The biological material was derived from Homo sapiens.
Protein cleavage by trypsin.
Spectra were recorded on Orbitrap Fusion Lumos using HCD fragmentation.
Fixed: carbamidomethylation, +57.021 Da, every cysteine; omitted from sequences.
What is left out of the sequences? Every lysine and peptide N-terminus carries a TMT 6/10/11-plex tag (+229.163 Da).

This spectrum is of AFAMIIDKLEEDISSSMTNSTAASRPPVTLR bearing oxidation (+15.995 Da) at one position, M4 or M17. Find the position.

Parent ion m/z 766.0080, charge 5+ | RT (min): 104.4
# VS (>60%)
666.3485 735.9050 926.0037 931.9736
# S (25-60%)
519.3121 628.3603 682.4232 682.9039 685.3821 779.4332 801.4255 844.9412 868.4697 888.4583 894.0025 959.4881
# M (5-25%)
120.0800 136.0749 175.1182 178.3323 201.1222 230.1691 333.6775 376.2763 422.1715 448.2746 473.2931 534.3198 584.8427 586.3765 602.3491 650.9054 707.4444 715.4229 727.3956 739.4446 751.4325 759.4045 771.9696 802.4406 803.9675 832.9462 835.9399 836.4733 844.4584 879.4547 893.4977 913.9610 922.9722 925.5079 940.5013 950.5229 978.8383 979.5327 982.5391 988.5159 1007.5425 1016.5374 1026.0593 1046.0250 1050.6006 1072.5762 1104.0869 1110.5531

The location is M4: AFAM[+15.9949]IIDKLEEDISSSMTNSTAASRPPVTLR. The assignment to M4 agrees with b4 at 666.3485, b12(2+) at 926.0037 and y18(2+) at 931.9736, while the assignment to M17 does not.

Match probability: 99%
Peak annotations:
120.0800 → imm F
175.1182 → y1
201.1222 → int. IS
230.1691 → intact tag
448.2746 → b2
473.2931 → int. DK
519.3121 → b3
534.3198 → y10(2+)
584.8427 → y11(2+)
586.3765 → int. IDK
602.3491 → b4-CH4SO
628.3603 → y12(2+)
666.3485 → b4
682.4232 → y6
682.9039 → b8(2+)
685.3821 → y13(2+)
715.4229 → int. DKLE
727.3956 → y14-NH3(2+)
735.9050 → y14(2+)
739.4446 → b9(2+)
751.4325 → a5
779.4332 → b5
801.4255 → y15(2+)
803.9675 → b10(2+)
835.9399 → y16-H2O(2+)
844.9412 → y16(2+)
879.4547 → y17-H2O(2+)
888.4583 → y17(2+)
922.9722 → y18-H2O(2+)
926.0037 → b12(2+)
931.9736 → y18(2+)
940.5013 → y24(3+)
978.8383 → y25(3+)
982.5391 → b13(2+)
988.5159 → y19(2+)
1007.5425 → b7
1016.5374 → y26(3+)
1026.0593 → b14(2+)
1046.0250 → y20(2+)
1050.6006 → y10-NH3
1104.0869 → b16-H2O(2+)
1110.5531 → y21(2+)